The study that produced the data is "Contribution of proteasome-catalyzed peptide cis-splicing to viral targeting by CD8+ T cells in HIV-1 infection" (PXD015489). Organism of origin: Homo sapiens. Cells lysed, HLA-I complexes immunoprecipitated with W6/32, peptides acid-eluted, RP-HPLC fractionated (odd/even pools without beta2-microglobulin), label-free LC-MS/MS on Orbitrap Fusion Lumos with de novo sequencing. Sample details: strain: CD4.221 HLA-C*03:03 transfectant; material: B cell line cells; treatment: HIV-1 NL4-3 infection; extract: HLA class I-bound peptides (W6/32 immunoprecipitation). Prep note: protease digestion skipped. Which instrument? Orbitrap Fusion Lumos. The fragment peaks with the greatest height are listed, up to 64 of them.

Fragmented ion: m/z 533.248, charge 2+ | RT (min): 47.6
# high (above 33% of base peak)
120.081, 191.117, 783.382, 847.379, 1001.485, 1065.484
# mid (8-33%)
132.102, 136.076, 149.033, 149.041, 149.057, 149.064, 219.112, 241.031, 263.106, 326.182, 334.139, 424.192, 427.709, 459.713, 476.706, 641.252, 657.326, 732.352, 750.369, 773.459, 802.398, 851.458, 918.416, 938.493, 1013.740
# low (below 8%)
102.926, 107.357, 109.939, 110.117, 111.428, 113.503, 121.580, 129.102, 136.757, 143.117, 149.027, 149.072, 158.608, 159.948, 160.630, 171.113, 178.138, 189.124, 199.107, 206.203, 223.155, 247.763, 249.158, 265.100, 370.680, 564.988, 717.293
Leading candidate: FADMM(+15.99)KHGL
Reliability: 0.50
Alternatives: FADM(+15.99)MKHGL, 0.45
The site of the modification is ambiguous.
Protein: Pseudouridylate synthase 7 homolog (PUS7, Q96PZ0) | Position in protein: 101-109 | Precursor neutral mass: 1064.481 Da
Annotated peaks (first sequence):
y1: 132.102
y2: 189.124
y3: 326.182
y6: 732.352
y7: 847.379
y7^2: 424.192
y8: 918.416
y8^2: 459.713
b2: 219.112
b3: 334.139
y2-H2O: 171.113
y7-CH4SO: 783.382
y8-CH4SO^2: 427.709
a2: 191.117
prec: 1065.484
F immonium: 120.081